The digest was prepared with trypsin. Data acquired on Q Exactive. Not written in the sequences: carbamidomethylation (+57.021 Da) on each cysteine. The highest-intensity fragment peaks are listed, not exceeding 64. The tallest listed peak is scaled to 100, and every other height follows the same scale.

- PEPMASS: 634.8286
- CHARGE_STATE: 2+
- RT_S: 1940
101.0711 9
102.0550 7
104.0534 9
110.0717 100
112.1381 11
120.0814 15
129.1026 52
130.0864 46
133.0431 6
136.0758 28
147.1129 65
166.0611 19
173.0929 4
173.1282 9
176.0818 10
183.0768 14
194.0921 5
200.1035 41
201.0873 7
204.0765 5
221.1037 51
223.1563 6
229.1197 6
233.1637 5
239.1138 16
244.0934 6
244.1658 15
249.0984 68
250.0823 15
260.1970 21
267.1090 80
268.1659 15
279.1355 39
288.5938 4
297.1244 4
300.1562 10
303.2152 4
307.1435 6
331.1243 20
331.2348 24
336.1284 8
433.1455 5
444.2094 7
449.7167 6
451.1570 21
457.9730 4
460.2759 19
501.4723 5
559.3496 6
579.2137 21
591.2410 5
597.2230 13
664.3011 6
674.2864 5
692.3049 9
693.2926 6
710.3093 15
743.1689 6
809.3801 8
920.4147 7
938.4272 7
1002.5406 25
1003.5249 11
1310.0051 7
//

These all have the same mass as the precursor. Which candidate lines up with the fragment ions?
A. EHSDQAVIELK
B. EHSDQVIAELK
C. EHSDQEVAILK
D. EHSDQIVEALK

Option D. Series b and y, matched ions: 5 for A, 7 for B, 5 for C and 11 for D.

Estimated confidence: 99%
Peaks accounted for: y1 147.11, y2 260.20, y3 331.23, y4 460.28, y5 559.35, y9 1002.54, b2 267.11, b5 597.22, b6 710.31, b7 809.38, b8 938.43, y1-H2O 129.10, y1-NH3 130.09, b2-H2O 249.10, b3-H2O 336.13, b4-H2O 451.16, b5-H2O 579.21, b6-H2O 692.30, b6-NH3 693.29, b8-H2O 920.41, a1 102.06, a2 239.11, int(EA-CO) 173.09, int(EA-H2O) 183.08, int(EA) 201.09, int(VE) 229.12, int(DQ) 244.09, int(VEA) 300.16, int(SDQ) 331.12, int(SDQI) 444.21, imm Q 101.07, imm H 110.07